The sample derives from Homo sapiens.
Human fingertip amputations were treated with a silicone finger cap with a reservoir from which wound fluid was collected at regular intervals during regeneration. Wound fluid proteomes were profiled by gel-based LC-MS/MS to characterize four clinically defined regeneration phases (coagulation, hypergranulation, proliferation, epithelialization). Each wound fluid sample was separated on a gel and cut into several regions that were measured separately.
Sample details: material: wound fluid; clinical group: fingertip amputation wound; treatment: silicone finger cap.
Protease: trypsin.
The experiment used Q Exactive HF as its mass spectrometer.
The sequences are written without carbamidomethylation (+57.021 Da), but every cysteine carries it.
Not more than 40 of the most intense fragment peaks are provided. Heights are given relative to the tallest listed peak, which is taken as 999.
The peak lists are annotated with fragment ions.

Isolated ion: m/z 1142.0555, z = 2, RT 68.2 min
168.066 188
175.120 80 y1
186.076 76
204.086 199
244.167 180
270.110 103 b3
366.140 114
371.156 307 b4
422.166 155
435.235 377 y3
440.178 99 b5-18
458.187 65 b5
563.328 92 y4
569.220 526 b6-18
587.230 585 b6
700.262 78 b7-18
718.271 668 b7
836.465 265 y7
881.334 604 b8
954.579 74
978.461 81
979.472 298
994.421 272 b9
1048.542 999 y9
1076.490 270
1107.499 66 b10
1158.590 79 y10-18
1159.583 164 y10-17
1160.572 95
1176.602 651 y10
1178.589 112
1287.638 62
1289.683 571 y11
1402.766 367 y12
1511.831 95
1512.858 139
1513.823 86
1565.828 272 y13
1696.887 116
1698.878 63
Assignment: (+26)-GGETSEMYLIQPDSSVKPYR
Conf.: 90%
Modified residues: an acetaldehyde adduct on the N-terminus
Explained intensity: 75%
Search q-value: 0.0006
Organism: Homo sapiens
Observed mass: 2282.096 Da
Stretches of unproven order: G1-E3, P12-D13, S14-V16, P18-Y19